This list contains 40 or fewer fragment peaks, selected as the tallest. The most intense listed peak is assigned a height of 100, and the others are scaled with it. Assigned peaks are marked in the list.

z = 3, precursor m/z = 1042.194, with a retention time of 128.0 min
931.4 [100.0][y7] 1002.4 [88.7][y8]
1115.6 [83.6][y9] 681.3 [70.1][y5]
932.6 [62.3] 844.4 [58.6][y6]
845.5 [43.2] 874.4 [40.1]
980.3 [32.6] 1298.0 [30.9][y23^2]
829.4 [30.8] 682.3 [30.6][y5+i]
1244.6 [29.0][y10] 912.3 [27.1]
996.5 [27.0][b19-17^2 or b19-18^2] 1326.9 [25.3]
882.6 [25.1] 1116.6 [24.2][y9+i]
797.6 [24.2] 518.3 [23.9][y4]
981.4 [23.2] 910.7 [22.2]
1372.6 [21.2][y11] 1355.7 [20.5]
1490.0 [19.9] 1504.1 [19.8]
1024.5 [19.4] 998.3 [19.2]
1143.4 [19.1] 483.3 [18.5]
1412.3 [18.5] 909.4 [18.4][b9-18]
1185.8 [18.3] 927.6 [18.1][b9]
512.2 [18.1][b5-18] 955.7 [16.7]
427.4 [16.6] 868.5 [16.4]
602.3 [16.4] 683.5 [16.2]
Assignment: EATIDVNALAAKQPVTEQEIASYYEQNK with an M+1 precursor (80%); else EATIDVNALAAKQ[+0.9840]PVTEQEIASYYEQNK (5%); else anything else (15%)
From protein: Periplasmic chaperone PpiD (ppiD, P0ADY1)
Measured neutral mass: 3123.560 Da (M+1 peak)

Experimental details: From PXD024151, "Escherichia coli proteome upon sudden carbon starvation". This one is from Escherichia coli. Conditions of this sample: material: cells. The enzyme used for digestion was trypsin. Instrument: LTQ Orbitrap Elite, CID. MS2 resolution: low (0.5 m/z tolerance).